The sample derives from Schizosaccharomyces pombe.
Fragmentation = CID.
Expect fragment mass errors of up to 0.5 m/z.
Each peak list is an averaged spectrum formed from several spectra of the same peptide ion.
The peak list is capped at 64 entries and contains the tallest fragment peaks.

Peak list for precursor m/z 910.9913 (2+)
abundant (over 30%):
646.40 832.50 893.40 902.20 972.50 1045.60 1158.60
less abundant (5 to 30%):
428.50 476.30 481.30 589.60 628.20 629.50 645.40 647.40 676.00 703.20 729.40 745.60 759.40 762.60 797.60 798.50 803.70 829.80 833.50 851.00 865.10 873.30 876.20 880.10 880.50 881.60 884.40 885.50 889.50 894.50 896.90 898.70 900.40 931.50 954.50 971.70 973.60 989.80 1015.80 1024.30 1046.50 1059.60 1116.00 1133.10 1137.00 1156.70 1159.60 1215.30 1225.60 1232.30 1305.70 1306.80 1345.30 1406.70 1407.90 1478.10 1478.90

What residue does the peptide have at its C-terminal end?
K, lysine.

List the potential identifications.
QSQATFINVSVGLLTDK
Reliability: near certain, 99%
Alternative assignments: none found

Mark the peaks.
476.30	y4+
645.40	b6-H2O+
646.40	y6+
647.40	y6+ M+1
745.60	y7+
759.40	b7-NH3+
803.70	y15++
832.50	y8+
833.50	y8+ M+1
873.30	b8-NH3+
902.20	precursor-H2O++
931.50	y9+
972.50	b9-NH3+
973.60	b9-NH3+ M+1
1045.60	y10+
1046.50	y10+ M+1
1059.60	b10-NH3+
1158.60	y11+
1159.60	y11+ M+1
1305.70	y12+
1306.80	y12+ M+1
1406.70	y13+